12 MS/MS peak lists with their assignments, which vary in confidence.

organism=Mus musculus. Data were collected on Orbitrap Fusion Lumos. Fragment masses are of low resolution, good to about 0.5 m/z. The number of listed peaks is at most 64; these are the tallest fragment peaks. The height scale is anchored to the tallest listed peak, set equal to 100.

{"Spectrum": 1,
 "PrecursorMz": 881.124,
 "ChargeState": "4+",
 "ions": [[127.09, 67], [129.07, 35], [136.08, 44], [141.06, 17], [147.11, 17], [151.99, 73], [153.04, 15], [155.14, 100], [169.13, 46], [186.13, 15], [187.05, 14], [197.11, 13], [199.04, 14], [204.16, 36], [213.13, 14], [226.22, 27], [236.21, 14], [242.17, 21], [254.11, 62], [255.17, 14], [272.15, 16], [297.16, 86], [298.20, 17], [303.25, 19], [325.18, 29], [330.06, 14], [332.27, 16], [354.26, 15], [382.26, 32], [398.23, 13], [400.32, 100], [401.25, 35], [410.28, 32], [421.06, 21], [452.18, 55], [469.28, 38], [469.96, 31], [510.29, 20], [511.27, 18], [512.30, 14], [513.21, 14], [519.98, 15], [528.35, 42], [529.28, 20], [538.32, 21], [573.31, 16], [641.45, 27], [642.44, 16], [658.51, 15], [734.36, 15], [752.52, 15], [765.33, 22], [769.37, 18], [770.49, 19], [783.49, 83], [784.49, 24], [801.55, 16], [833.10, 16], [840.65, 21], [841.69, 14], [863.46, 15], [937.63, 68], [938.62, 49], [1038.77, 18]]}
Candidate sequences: none found
Observed mass: 3520.467 Da

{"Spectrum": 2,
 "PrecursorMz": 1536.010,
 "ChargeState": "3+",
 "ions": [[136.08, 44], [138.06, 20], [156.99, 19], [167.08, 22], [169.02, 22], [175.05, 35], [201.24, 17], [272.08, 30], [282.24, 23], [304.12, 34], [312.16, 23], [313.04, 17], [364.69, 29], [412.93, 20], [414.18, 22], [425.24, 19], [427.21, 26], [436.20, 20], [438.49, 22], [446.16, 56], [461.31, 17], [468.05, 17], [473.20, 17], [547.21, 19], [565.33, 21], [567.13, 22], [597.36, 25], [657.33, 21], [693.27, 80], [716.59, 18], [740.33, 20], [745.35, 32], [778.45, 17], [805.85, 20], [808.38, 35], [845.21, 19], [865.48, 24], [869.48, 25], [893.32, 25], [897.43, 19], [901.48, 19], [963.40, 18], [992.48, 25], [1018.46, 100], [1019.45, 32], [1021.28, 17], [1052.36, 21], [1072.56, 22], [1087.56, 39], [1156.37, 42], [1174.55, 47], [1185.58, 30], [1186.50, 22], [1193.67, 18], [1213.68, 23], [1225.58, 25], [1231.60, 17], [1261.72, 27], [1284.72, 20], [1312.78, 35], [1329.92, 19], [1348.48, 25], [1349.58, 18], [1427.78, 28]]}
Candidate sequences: no reliable match
Observed mass: 4605.008 Da

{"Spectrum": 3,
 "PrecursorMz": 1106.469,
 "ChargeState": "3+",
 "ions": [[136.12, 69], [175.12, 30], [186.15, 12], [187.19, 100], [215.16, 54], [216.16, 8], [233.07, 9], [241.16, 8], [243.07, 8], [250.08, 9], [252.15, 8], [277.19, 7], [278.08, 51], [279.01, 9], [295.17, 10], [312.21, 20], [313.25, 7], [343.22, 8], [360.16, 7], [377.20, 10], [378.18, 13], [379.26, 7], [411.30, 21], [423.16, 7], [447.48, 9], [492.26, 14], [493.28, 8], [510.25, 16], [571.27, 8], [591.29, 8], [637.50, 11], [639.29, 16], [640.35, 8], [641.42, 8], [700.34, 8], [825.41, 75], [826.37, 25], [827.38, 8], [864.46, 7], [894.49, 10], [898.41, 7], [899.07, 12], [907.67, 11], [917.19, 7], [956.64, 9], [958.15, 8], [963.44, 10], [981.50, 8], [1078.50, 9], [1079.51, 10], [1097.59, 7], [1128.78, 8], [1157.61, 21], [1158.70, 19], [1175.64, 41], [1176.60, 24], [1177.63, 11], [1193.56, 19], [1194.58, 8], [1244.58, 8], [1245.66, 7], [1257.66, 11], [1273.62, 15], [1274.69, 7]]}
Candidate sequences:
1) TLYNVEEEDNTPSTHFS(ph)PPSS(ph)PSMVVHR 80%
2) TLYNVEEEDNTPST(ph)HFSPPSS(ph)PSMVVHR 10%
Observed mass: 3316.385 Da
Fragment annotation, assuming the first:
136.12  Y immonium
175.12  y1
187.19  a2
215.16  b2
295.17  y2-NH3
312.21  y2
360.16  b3-H2O
378.18  b3
411.30  y3
492.26  b4
510.25  y4
591.29  b5
637.50  y11 2+
641.42  y5
825.41  y7
826.37  y7 M+1
864.46  y15-H3PO4 2+
894.49  y8-H3PO4
981.50  y9-H3PO4
1078.50  y10-H3PO4
1079.51  y9
1175.64  y11-H3PO4
1273.62  y11
1274.69  y11 M+1

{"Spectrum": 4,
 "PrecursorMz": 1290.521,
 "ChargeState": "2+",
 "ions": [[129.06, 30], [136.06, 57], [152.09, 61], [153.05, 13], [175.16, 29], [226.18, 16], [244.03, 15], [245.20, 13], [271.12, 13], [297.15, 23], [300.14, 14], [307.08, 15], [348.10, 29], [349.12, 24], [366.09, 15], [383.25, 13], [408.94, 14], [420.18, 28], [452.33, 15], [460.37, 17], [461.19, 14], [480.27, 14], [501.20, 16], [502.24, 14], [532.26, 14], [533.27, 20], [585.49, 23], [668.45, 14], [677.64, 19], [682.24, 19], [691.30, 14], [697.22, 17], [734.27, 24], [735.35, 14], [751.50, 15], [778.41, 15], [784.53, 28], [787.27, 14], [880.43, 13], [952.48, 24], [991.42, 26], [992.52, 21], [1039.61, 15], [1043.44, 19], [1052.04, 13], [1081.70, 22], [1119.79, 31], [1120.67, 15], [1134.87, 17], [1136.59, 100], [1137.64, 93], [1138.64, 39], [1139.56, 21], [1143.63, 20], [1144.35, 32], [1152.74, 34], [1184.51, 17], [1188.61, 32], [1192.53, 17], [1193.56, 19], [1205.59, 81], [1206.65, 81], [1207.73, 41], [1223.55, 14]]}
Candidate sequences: unassigned
Observed mass: 2579.027 Da

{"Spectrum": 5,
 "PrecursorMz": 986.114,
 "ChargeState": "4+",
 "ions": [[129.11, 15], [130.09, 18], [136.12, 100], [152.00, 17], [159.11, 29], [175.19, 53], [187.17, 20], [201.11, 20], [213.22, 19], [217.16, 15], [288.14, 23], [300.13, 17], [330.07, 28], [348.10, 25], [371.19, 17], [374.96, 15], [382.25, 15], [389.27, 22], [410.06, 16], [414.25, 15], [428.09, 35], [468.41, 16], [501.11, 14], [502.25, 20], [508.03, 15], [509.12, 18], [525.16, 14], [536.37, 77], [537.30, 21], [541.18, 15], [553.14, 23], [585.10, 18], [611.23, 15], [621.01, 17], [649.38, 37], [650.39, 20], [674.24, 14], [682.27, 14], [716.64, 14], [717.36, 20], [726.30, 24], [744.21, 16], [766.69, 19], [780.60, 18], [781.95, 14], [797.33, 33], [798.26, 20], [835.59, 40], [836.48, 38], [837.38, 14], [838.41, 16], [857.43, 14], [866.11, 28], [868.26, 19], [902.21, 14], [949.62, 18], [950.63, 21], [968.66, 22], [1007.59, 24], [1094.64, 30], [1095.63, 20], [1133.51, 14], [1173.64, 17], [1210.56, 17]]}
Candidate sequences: unassigned
Observed mass: 3940.427 Da

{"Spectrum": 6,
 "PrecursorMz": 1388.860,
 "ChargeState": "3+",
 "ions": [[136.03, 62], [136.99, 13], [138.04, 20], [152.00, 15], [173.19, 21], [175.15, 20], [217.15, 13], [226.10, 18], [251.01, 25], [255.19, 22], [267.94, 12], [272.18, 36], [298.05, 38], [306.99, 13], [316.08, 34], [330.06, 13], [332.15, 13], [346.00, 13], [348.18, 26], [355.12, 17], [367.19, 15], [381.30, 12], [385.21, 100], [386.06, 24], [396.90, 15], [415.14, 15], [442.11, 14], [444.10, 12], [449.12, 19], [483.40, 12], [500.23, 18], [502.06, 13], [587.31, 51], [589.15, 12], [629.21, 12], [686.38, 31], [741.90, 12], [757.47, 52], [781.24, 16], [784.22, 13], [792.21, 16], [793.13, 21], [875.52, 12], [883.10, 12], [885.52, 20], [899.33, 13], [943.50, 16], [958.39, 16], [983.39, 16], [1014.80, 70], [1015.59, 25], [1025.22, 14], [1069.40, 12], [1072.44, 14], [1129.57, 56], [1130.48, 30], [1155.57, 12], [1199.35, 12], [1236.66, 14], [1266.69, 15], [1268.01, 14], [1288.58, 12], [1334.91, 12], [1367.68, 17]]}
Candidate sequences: no confident match
Observed mass: 4163.558 Da

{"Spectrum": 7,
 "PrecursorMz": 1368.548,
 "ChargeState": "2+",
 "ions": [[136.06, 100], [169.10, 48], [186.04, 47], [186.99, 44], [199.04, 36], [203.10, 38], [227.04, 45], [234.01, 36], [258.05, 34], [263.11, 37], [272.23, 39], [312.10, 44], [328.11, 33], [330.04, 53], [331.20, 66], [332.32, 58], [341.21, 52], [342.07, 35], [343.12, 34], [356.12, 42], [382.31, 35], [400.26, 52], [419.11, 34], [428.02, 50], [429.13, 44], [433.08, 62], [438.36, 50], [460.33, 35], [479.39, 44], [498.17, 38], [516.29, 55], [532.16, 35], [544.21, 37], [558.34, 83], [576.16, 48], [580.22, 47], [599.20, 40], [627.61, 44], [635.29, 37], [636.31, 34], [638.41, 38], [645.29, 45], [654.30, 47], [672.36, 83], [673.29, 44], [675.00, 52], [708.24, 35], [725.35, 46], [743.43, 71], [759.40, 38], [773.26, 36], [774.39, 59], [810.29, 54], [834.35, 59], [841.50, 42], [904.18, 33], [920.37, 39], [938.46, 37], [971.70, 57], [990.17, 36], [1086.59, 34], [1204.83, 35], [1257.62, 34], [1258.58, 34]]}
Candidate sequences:
1) FDDSDTEQIAEEGDDNLANSAS(ph)PSK selected as M+1 95%
Chemical formula: C107H164N29O53P
Observed mass: 2735.081 Da (M+1 peak)
Fragment annotation:
234.01  y2
263.11  b2
331.20  y3
400.26  y4-H3PO4
498.17  y4
558.34  y6-H3PO4
580.22  b5
672.36  y7-H3PO4
673.29  y7-H3PO4 M+1
743.43  y8-H3PO4
810.29  b7
841.50  y8
920.37  b8-H2O
938.46  b8
1257.62  y13-H3PO4

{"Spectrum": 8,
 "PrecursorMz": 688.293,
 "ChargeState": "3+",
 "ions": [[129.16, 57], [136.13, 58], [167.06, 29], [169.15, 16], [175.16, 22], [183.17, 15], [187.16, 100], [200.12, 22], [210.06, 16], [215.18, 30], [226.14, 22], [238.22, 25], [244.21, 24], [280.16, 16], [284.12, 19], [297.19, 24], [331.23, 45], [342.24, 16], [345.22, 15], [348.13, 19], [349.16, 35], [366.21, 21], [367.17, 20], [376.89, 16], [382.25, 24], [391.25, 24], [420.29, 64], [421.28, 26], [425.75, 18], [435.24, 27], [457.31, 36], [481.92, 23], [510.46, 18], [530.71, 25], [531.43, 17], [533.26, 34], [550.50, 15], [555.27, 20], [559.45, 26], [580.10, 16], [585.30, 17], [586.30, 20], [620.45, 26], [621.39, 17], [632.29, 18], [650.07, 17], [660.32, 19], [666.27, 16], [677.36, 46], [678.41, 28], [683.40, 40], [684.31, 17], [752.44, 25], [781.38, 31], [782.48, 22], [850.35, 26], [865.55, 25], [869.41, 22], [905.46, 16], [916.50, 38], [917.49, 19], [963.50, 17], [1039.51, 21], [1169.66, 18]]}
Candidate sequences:
1) DKTESVTSGPLS(ph)PEGS(ph)PSK 98%
Chemical formula: C79H133N21O39P2
Observed mass: 2061.857 Da
Fragment annotation:
129.16  y1-H2O
226.14  b2-H2O
244.21  b2
331.23  y3
345.22  b3
391.25  y7 2+
457.31  y5-H3PO4
531.43  y9 2+
533.26  a5
555.27  y5
559.45  y11-H3PO4 2+
580.10  y10 2+
586.30  y6-H3PO4
650.07  y18 3+
660.32  b6
666.27  y6-H2O
683.40  y7-H3PO4
781.38  y7
850.35  y8-H3PO4
905.46  b9
963.50  y9-H3PO4

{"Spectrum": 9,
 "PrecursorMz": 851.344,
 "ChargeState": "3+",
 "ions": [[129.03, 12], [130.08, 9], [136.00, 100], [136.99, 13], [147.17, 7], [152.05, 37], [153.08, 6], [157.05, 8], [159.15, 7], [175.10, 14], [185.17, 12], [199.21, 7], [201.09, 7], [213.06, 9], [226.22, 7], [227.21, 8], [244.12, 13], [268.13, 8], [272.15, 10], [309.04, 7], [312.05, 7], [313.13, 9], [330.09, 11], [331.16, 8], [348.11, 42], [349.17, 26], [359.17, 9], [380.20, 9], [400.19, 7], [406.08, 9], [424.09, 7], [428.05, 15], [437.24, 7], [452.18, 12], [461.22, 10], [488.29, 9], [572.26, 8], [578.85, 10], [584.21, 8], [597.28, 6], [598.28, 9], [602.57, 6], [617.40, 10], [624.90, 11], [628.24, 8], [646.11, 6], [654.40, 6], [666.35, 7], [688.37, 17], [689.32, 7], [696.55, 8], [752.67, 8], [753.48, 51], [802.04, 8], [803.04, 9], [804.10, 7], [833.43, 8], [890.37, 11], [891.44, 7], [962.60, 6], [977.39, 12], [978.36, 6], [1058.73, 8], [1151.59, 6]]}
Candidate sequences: no reliable match
Observed mass: 2551.010 Da

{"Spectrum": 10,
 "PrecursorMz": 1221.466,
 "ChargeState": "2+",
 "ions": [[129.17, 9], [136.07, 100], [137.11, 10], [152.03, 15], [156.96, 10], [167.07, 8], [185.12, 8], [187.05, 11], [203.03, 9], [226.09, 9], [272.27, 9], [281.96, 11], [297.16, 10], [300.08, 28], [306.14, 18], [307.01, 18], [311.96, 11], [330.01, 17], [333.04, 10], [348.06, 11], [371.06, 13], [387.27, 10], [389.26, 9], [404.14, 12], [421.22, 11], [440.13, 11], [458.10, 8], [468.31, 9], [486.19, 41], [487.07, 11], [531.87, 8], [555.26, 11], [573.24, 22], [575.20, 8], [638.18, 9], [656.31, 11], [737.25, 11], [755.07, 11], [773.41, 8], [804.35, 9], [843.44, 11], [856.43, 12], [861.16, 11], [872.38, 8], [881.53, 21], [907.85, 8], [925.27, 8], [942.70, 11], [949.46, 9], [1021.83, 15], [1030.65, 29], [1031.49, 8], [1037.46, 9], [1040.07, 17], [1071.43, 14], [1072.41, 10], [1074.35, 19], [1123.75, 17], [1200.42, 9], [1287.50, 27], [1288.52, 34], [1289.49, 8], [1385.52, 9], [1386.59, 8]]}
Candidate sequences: none found
Observed mass: 2440.917 Da

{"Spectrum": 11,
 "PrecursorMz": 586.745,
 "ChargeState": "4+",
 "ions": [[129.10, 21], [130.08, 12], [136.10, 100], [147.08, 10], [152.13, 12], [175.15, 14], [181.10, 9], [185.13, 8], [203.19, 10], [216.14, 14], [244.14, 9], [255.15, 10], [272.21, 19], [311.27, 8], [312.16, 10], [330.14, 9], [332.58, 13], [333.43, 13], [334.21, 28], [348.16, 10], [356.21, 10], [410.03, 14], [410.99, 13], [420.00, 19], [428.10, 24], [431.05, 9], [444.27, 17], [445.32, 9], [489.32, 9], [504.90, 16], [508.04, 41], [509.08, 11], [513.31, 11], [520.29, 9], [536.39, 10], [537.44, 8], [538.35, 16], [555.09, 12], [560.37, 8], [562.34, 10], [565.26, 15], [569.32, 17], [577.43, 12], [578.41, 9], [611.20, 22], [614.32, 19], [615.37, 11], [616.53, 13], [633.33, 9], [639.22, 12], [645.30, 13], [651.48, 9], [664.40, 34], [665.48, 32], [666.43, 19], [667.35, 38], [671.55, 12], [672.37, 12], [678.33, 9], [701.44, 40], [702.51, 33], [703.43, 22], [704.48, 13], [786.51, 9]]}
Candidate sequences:
1) TNSS(ph)DSERS(ph)PDLGHSTQIPR 50%
2) TNS(ph)SDSERS(ph)PDLGHSTQIPR 30%
3) TNSS(ph)DS(ph)ERSPDLGHSTQIPR 5%
4) something unlisted 15%
Observed mass: 2342.951 Da
Fragment annotation, assuming the first:
175.15  y1
216.14  b2
255.15  y2-NH3
272.21  y2
513.31  y4
611.20  b10 2+ or y11 2+
614.32  y5
701.44  y6

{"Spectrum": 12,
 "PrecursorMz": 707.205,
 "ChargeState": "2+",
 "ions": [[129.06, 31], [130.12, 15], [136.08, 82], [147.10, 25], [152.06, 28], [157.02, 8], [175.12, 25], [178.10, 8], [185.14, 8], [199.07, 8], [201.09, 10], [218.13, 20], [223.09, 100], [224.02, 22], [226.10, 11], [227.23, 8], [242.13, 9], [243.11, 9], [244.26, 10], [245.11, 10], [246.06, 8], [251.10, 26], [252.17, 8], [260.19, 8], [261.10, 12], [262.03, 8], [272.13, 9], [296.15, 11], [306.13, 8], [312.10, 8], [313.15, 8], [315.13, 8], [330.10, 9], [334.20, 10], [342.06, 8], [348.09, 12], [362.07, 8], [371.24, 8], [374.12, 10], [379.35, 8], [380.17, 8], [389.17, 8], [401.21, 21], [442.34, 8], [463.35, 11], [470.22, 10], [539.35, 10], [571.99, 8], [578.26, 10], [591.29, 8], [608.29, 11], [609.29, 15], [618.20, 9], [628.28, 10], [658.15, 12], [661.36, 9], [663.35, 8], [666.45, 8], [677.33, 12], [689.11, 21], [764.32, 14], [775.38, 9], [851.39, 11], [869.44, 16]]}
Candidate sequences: unknown
Observed mass: 1412.395 Da